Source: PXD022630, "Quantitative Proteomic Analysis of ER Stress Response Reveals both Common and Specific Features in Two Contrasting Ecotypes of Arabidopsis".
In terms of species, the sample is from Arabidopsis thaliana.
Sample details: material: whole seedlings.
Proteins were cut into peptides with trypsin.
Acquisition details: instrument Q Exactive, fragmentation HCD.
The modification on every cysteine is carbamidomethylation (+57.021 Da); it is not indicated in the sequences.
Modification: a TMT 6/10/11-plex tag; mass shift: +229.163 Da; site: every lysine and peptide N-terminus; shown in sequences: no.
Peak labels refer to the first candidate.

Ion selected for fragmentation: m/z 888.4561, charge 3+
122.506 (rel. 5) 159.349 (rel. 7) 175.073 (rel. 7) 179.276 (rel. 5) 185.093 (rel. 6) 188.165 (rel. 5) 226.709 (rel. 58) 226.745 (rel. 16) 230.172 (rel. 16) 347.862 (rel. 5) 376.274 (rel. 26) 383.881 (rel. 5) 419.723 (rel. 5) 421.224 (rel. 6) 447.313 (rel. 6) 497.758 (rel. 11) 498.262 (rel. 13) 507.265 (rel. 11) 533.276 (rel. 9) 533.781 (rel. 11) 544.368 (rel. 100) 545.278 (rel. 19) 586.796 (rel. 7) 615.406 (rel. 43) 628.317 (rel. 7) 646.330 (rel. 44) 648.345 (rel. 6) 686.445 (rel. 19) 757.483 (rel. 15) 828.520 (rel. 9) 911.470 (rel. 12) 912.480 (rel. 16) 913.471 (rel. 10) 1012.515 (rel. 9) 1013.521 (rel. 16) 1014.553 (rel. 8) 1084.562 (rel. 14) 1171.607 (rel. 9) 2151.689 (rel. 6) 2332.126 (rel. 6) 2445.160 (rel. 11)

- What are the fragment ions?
  376.274 -> y1 +K, 447.313 -> y2 +A, 544.368 -> y3 +P, 615.406 -> y4 +A, 686.445 -> y5 +A, 757.483 -> y6 +A, 828.520 -> y7 +A, 912.480 -> y18^2+, 545.278 -> b3 +AED, 646.330 -> b4 +T, 911.470 -> b7 +PPA, 1012.515 -> b8 +T, 628.317 -> b4-18, 175.073 -> SS internal, 230.172 -> whole tag

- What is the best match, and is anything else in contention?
  #1 AEDTPPATASSDSSSTTAAAAPAK | 90%

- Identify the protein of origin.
  Photosystem I reaction center subunit IV B, chloroplastic (PSAE2, Q9S714), residues 48 to 71; the same sequence is also encoded elsewhere (other genes: 2).

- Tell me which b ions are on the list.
  b3, b4, b7 and b8.

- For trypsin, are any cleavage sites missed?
  Missed cleavages: none.

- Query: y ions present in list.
  y1, y2, y3, y4, y5, y6, y7 and y18.